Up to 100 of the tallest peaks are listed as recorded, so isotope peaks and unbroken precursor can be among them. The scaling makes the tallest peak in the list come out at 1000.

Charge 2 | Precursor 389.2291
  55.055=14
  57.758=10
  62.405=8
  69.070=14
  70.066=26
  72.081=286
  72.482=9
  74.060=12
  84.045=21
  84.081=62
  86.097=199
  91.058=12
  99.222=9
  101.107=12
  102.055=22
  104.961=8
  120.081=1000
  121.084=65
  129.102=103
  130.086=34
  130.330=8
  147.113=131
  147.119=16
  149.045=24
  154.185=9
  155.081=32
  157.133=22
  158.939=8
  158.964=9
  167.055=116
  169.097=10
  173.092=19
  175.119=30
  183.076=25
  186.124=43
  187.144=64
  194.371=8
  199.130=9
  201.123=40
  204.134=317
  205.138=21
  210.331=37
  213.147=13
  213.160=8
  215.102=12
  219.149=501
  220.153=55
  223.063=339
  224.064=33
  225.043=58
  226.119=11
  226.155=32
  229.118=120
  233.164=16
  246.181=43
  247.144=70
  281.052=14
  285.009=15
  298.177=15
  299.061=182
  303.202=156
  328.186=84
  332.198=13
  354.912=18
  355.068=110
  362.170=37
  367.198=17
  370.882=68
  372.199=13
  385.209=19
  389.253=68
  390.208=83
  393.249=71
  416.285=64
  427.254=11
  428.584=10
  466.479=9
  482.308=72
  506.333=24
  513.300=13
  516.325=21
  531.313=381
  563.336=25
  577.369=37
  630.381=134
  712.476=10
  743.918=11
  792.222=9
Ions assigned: y1 +K = 147.11 | y2 +G = 204.13 | y3 +V = 303.20 | y4 +L = 416.29 | y5 +D = 531.31 | y6 +V = 630.38 | b2 +FV = 247.14 | b3 +D = 362.17 | y1-H2O = 129.10 | y1-NH3 = 130.09 | y2-H2O = 186.12 | y5-H2O = 513.30 | a2 = 219.15 | int(DL-CO) = 201.12 | int(LV) = 213.16 | int(VD) = 215.10 | int(DL) = 229.12 | int(VDL) = 328.19 | int(DLVG) = 385.21 | int(VDLV) = 427.25 | immonium V = 72.08 | immonium K-NH3 = 84.08 | immonium L/I = 86.10 | immonium K = 101.11 | immonium F = 120.08 | immonium F 13C = 121.08 | y2 13C = 205.14 | a2 13C = 220.15
Leading candidate: FVDLVGK
Reliability: very high, 99%
Close rivals: none close
Modified residues: none
Monoisotopic mass: 776.4432 Da
Error: +0.5 ppm
Intensity explained: 66%
Cleavages seen: 6 of 6
From protein: Monovalent cation/proton antiporter-2 family protein (NVIE_018960, A0A060HLQ1)
Position in protein: 210-216
Species: Nitrososphaera viennensis
Neutral mass: 776.444 Da
Order not shown by the fragments: none

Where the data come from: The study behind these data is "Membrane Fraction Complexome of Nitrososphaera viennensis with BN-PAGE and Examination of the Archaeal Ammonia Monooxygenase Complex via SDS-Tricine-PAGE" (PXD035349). Organism(s): Nitrososphaera viennensis EN76. The sample: strain: EN76; material: membrane fraction; medium: freshwater medium with ammonium chloride and pyruvate; setting: continuous bioreactor culture; extract: n-dodecyl-beta-D-maltoside solubilised membrane proteins, gel bands. The protease used was trypsin. Instrument for these spectra: Q Exactive HF. The peak lists were processed by MaxQuant, which moves fragments of known charge to their 1+ m/z.